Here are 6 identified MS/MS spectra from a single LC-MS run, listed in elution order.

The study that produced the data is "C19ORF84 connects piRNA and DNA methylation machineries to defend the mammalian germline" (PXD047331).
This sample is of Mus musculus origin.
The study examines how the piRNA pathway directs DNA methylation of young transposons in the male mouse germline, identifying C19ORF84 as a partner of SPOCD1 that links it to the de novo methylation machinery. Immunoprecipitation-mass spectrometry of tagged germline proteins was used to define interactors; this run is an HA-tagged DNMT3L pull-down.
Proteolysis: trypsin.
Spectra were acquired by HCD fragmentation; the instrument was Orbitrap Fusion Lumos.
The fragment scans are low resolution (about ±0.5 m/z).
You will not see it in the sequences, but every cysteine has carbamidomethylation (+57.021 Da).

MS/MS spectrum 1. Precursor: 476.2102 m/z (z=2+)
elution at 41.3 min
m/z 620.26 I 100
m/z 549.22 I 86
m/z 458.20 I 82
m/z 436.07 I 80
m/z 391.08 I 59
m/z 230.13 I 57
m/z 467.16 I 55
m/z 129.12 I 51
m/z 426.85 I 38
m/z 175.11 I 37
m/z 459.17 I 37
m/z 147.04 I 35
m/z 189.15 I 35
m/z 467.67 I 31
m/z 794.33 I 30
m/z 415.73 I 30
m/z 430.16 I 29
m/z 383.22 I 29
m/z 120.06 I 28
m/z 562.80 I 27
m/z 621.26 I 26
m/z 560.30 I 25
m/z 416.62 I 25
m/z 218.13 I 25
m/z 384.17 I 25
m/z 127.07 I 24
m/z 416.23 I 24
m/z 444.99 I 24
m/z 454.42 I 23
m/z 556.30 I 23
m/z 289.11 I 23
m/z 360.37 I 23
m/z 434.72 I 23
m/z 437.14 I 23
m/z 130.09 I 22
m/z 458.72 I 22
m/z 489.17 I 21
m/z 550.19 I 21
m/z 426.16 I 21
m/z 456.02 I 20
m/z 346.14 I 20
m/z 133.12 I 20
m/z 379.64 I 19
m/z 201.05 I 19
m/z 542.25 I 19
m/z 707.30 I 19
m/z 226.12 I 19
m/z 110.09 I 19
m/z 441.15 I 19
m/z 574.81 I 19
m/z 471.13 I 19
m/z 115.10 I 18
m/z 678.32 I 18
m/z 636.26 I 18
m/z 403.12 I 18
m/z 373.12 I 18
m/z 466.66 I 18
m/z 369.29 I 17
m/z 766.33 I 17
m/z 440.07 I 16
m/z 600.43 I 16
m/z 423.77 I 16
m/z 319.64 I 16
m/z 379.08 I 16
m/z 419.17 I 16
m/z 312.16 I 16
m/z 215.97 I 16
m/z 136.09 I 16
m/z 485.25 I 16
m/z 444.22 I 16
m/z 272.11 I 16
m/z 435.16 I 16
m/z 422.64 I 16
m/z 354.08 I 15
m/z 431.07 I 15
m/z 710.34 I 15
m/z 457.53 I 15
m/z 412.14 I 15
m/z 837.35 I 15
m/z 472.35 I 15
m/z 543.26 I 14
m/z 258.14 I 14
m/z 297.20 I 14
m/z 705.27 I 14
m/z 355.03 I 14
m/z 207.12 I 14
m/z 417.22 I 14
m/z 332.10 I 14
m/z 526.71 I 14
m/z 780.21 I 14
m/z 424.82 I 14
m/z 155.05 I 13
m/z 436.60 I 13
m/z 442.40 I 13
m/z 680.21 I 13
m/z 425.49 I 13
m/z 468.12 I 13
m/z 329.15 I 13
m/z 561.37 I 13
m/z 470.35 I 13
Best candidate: GGGCALM[Oxidation]NR
Probability correct: 99%
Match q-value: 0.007
Source protein: tRNA-dihydrouridine(47) synthase [NAD(P)(+)]-like (Dus3l, Q91XI1)
Organism: Mus musculus
Fragment ions:
175.11,y1+
289.11,y2+
436.07,y3+
549.22,y4+
620.26,y5+
780.21,y6+
391.08,y6++
837.35,y7+
115.10,b2+
332.10,b4+
403.12,b5+
419.17,y3-NH3+ or y7++
467.16,parent-H2O++
550.19,y4+ M+1
621.26,y5+ M+1

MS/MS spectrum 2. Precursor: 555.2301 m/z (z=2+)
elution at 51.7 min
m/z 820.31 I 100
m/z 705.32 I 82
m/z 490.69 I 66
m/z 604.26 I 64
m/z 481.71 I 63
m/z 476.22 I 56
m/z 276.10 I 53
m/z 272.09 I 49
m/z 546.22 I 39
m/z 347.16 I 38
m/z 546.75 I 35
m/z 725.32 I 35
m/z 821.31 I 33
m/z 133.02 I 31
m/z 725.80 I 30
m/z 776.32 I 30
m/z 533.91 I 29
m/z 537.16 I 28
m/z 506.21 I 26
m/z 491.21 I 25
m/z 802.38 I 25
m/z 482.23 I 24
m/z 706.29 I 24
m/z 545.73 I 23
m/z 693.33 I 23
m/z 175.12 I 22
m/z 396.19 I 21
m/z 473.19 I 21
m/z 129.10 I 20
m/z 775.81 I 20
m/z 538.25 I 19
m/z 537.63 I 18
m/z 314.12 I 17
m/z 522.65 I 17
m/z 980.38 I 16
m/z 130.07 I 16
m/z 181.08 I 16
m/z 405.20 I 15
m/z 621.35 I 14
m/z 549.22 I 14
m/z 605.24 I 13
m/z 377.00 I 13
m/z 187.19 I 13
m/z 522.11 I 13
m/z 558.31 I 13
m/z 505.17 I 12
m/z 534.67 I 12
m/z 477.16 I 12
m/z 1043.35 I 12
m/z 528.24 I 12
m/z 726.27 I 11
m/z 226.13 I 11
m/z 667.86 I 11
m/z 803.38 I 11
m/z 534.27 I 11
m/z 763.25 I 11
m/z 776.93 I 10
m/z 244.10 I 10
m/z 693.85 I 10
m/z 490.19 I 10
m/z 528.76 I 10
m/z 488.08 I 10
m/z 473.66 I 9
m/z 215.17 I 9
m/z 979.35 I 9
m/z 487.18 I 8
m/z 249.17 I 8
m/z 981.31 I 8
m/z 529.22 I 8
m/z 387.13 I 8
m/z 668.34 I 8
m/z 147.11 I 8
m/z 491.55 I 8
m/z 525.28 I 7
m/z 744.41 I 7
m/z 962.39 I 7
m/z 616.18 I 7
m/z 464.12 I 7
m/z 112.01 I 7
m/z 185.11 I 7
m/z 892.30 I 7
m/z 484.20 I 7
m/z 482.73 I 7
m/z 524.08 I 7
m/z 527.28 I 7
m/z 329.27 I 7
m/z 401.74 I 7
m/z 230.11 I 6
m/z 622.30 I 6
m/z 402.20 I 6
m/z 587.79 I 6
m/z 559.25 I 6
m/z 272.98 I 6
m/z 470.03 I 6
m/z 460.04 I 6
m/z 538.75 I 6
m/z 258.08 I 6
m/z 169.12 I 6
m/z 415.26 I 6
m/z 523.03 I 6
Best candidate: [Acetyl]-SCDTQEATR
Probability correct: 99%
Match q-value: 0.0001
Source protein: tRNA (guanine(6)-N(2))-methyltransferase THUMP3 (Thumpd3, P97770)
Organism: Mus musculus
Fragment ions:
175.12,y1+
276.10,y2+
347.16,y3+
476.22,y4+
604.26,y5+
705.32,y6+
820.31,y7+
980.38,y8+
490.69,y8++
405.20,b3+
506.21,b4+
763.25,b6+
258.08,y2-H2O+
802.38,y7-H2O+
962.39,y8-H2O+
272.09,b2-H2O+
387.13,b3-H2O+
488.08,b4-H2O+
616.18,b5-H2O+
377.00,a3+
546.22,parent-H2O++
477.16,y4+ M+1
605.24,y5+ M+1
706.29,y6+ M+1
803.38,y7-H2O+ M+1
821.31,y7+ M+1
981.31,y8+ M+1

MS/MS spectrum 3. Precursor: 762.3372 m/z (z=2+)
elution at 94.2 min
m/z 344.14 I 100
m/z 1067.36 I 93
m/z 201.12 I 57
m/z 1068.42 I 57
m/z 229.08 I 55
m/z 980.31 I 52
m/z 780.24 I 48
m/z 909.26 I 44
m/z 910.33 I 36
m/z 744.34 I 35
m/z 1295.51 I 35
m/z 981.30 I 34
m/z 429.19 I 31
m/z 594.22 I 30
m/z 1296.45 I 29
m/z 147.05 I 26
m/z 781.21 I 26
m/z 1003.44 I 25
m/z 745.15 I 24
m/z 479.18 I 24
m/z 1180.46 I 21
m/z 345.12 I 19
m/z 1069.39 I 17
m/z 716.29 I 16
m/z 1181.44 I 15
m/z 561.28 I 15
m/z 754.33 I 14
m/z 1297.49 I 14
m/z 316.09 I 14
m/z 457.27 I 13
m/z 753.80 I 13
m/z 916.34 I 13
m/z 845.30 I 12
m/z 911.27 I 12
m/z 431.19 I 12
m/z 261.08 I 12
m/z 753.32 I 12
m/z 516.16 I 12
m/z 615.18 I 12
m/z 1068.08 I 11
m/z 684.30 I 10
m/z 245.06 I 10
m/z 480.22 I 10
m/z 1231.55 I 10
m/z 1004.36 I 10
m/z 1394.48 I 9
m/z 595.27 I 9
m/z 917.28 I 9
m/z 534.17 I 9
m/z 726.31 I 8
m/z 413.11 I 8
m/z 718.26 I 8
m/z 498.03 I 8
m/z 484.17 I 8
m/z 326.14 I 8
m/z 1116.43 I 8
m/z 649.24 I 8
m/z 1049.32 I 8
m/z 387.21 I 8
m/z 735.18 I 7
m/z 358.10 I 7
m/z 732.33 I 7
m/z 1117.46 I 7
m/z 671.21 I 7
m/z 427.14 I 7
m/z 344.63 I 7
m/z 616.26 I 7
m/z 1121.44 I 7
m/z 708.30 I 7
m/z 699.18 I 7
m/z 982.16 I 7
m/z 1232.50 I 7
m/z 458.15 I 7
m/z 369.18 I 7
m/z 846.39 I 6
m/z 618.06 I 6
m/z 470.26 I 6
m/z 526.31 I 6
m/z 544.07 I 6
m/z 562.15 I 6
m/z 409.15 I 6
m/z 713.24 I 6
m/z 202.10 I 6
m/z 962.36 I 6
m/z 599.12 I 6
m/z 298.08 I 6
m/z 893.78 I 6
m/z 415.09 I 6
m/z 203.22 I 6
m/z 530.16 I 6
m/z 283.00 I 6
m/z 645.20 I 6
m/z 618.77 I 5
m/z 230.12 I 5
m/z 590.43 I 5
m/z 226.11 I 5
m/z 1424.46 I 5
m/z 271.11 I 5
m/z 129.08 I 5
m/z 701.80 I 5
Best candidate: VEDLSAEWDAM[Oxidation]GGK
Probability correct: 99%
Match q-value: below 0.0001
Source protein: Fibronectin type III and SPRY domain-containing protein 1 (Fsd1, Q7TPM6)
Organism: Mus musculus
Fragment ions:
147.05,y1+
261.08,y3+
479.18,y5+
594.22,y6+
780.24,y7+
909.26,y8+
980.31,y9+
1067.36,y10+
534.17,y10++
1180.46,y11+
1295.51,y12+
1424.46,y13+
229.08,b2+
344.14,b3+
457.27,b4+
544.07,b5+
615.18,b6+
744.34,b7+
1116.43,b10+
129.08,y1-H2O+
962.36,y9-H2O+
1049.32,y10-H2O+
326.14,b3-H2O+
526.31,b5-H2O+
726.31,b7-H2O+
201.12,a2+
316.09,a3+
429.19,a4+
516.16,a5+
716.29,a7+
753.32,parent-H2O++
480.22,y5+ M+1
595.27,y6+ M+1
781.21,y7+ M+1
981.30,y9+ M+1
1181.44,y11+ M+1
1296.45,y12+ M+1

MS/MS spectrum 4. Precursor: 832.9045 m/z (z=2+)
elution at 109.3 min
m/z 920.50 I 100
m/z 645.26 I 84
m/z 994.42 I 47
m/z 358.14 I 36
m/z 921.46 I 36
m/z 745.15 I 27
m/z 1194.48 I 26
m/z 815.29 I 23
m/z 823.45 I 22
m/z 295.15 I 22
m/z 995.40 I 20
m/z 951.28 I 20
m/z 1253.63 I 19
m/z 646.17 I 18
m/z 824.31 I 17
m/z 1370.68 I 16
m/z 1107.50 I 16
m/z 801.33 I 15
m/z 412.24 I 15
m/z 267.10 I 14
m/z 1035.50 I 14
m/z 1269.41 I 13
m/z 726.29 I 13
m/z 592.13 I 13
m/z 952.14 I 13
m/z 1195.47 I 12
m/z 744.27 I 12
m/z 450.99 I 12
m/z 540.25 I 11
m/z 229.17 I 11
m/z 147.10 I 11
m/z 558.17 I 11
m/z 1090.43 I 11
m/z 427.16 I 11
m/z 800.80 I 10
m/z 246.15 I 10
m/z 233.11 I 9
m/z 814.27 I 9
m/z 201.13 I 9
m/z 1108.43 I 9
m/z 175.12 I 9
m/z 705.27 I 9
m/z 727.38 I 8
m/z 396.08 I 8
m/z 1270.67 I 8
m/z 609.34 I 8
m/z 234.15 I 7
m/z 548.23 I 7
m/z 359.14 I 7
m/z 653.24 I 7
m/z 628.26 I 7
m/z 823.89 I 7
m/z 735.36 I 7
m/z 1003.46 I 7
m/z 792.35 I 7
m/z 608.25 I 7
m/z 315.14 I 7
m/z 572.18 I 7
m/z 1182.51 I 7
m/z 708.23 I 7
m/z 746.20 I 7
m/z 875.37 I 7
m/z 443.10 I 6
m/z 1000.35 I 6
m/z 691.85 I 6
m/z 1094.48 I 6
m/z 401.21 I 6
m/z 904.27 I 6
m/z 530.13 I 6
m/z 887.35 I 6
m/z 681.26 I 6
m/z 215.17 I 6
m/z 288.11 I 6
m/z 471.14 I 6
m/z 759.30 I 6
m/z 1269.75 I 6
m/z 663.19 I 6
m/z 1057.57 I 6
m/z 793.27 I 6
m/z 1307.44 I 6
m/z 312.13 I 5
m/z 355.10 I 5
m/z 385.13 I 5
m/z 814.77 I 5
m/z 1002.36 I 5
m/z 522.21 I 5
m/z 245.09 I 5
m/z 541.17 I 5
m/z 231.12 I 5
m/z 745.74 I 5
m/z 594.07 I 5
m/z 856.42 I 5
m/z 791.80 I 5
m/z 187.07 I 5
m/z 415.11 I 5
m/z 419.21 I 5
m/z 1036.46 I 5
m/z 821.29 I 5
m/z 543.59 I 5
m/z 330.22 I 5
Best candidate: M[Oxidation]FTSM[Oxidation]DPPPVELIR
Probability correct: 99%
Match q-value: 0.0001
Source protein: Negative elongation factor D (Nelfcd, Q922L6)
Organism: Mus musculus
Fragment ions:
175.12,y1+
288.11,y2+
401.21,y3+
530.13,y4+
726.29,y6+
823.45,y7+
412.24,y7++
920.50,y8+
1035.50,y9+
1182.51,y10+
1370.68,y12+
759.30,y13++
295.15,b2+
396.08,b3+
745.15,b6+
267.10,a2+
814.27,a7+
823.89,parent-H2O++
921.46,y8+ M+1

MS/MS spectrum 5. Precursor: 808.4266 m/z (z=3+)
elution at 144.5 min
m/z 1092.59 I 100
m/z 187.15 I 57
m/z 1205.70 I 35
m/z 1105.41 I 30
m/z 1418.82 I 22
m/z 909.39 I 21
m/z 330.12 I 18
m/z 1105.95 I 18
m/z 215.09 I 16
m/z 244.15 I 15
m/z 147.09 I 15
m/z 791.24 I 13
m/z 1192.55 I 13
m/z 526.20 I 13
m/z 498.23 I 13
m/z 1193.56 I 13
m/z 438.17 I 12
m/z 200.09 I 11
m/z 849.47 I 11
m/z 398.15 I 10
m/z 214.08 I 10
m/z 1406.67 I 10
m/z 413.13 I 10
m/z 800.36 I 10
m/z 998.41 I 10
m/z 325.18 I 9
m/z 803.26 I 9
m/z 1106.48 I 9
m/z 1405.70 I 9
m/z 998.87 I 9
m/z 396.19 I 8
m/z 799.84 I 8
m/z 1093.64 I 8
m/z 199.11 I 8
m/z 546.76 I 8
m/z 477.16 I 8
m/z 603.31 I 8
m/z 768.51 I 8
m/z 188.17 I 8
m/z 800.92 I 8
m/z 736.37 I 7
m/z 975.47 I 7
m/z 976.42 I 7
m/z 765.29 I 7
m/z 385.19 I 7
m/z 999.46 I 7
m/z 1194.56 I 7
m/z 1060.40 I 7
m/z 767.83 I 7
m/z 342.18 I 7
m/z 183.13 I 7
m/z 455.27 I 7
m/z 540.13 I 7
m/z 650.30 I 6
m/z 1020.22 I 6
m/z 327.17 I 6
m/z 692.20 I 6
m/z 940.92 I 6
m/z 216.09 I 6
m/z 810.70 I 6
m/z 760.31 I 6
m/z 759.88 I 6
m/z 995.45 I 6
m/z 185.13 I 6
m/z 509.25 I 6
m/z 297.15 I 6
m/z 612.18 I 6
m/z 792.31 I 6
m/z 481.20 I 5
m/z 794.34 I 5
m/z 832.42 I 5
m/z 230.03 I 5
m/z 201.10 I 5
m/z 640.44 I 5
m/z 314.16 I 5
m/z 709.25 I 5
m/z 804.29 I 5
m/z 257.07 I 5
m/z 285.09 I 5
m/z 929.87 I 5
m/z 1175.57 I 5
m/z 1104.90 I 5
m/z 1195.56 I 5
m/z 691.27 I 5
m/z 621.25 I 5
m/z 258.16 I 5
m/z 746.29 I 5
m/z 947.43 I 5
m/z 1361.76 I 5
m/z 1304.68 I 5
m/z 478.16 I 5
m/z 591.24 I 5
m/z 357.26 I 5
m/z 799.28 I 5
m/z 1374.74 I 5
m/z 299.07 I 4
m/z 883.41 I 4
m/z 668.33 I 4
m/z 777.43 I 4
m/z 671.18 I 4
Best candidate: TIDVDFVDINVGCPIDLVYKK
Probability correct: 99%
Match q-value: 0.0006
Source protein: tRNA-dihydrouridine(47) synthase [NAD(P)(+)]-like (Dus3l, Q91XI1)
Organism: Mus musculus
Fragment ions:
147.09,y1+
438.17,y3+
650.30,y5+
975.47,y8+
1192.55,y10+
398.15,y10+++
1405.70,y12+
759.88,y13++
998.41,y17++
1105.41,y19++
215.09,b2+
330.12,b3+
691.27,b6+
1175.57,y10-NH3+
526.20,b5-H2O+
187.15,a2+
1406.67,y12+ M+1

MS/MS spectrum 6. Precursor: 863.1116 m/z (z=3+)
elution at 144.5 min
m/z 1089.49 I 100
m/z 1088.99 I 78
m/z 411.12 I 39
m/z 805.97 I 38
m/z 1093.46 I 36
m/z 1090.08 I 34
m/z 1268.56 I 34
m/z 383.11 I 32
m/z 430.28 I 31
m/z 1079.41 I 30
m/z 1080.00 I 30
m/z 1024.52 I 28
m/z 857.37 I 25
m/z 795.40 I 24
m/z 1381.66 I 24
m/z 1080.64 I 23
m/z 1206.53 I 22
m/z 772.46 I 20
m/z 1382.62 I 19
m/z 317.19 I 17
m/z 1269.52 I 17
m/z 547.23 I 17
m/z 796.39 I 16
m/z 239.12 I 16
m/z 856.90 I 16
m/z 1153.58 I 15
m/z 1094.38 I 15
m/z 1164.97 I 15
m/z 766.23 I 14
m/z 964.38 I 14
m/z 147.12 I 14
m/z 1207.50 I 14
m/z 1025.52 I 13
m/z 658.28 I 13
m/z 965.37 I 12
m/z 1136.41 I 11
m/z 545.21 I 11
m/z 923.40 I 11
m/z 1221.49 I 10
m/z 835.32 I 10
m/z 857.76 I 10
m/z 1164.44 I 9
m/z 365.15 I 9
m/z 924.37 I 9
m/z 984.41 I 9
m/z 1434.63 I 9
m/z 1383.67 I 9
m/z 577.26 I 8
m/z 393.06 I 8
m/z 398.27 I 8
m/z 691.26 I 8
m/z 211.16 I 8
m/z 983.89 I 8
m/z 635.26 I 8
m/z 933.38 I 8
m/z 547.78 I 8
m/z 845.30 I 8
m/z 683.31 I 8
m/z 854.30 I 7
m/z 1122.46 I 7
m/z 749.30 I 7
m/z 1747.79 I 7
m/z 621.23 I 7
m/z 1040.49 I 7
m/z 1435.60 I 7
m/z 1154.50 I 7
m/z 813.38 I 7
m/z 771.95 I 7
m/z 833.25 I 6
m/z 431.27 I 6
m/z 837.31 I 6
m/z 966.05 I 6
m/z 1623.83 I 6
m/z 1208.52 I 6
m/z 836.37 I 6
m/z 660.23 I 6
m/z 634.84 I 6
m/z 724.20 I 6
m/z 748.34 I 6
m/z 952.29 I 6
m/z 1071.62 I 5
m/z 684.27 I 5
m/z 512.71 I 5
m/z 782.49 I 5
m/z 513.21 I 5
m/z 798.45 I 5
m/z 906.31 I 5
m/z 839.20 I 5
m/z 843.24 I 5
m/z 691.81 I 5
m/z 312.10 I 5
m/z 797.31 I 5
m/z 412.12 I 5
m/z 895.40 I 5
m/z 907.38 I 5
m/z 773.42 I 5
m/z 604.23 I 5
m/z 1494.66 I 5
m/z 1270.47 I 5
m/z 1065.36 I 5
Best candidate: GDTHPLTLEEILDETQHLDIGLK
Probability correct: 99%
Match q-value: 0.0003
Source protein: General transcription factor IIE subunit 2 (Gtf2e2, Q9D902)
Organism: Mus musculus
Fragment ions:
147.12,y1+
317.19,y3+
430.28,y4+
545.21,y5+
658.28,y6+
795.40,y7+
398.27,y7++
923.40,y8+
1024.52,y9+
512.71,y9++
1153.58,y10+
577.26,y10++
1268.56,y11+
635.26,y11++
1381.66,y12+
691.26,y12++
1494.66,y13+
748.34,y13++
1623.83,y14+
933.38,y16++
984.41,y17++
1040.49,y18++
1089.49,y19++
805.97,y21+++
411.12,b4+
621.23,b6+
835.32,b8+
964.38,b9+
1093.46,b10+
547.23,b10++
1206.53,b11+
660.23,b12++
1434.63,b13+
782.49,b14++
1079.41,b19++
1164.97,b21++
1221.49,b22++
393.06,b4-H2O+
383.11,a4+
1136.41,b20++ or y10-NH3+
857.37,parent-H2O+++
412.12,b4+ M+1
431.27,y4+ M+1
796.39,y7+ M+1
836.37,b8+ M+1
1025.52,y9+ M+1
1094.38,b10+ M+1
1154.50,y10+ M+1
1207.50,b11+ M+1
1269.52,y11+ M+1
1382.62,y12+ M+1
1435.60,b13+ M+1